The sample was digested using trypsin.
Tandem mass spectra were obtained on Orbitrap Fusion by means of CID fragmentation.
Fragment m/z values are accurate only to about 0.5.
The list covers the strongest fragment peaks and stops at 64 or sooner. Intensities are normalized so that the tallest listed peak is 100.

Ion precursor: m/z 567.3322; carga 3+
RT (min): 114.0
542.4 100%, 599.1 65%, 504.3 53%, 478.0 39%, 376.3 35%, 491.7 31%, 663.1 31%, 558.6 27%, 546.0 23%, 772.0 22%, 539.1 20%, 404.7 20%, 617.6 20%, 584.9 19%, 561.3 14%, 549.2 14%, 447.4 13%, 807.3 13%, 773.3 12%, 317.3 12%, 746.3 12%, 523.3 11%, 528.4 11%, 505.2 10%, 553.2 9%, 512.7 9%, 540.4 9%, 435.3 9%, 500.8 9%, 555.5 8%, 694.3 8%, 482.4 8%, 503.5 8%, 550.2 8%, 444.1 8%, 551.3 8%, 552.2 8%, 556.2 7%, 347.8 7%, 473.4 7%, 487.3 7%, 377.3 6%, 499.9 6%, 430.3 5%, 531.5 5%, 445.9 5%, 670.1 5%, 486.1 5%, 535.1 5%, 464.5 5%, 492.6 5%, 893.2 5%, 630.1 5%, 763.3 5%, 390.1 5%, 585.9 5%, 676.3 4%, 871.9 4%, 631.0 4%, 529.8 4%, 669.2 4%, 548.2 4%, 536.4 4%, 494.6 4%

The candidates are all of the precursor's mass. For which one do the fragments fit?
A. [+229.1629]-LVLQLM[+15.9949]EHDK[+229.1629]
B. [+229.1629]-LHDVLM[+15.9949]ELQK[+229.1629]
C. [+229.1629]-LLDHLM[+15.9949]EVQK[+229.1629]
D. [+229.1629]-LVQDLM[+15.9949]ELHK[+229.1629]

Answer: B
How many b and y ions match? 5 for A, 16 for B, 5 for C and 3 for D.

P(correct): 99%
Interpreted peaks:
542.4 → b7^2
599.1 → b8^2
504.3 → y2
478.0 → b6^2
376.3 → y1
663.1 → b9^2
404.7 → b5^2
617.6 → y3
561.3 → parent-H2O^3
447.4 → y5^2
807.3 → b5
746.3 → y4
505.2 → y2 M+1
553.2 → y7^2
694.3 → b4
487.3 → y2-NH3
377.3 → y1 M+1